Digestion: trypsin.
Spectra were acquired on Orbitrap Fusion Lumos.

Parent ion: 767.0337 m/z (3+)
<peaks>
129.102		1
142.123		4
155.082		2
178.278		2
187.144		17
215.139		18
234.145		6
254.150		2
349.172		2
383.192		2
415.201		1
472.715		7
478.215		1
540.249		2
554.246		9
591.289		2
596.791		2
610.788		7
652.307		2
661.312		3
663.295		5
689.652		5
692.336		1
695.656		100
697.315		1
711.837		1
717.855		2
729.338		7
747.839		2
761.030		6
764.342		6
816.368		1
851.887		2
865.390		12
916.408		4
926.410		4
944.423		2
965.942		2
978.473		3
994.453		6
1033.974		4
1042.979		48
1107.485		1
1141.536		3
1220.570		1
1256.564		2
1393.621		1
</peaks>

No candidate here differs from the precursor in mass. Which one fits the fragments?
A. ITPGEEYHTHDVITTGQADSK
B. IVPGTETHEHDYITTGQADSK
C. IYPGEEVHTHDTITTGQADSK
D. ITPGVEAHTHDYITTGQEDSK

D
Matching b and y ions: 6 for A, 4 for B, 2 for C and 21 for D.

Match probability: 99%
Assigned peaks: y19³⁺ 695.656, y19²⁺ 1042.979, b2 215.139, a2 187.144, y8 865.390, y20³⁺ 729.338, y18²⁺ 994.453, y7 764.342, prec-H2O³⁺ 761.030, y2 234.145, y6 663.295, y16²⁺ 916.408, y19-H2O²⁺ 1033.974, y9 978.473, b12²⁺ 661.312, y10 1141.536, y15²⁺ 851.887, y11 1256.564, int(PG) 155.082, y17²⁺ 965.942, int(PGVE) 383.192, y3 349.172, int(PGVEAH) 591.289, b12-H2O²⁺ 652.307, int(PGV) 254.150, y13²⁺ 747.839, b13²⁺ 717.855, y4 478.215, y14²⁺ 816.368, y1-H2O 129.102, y12 1393.621, y12²⁺ 697.315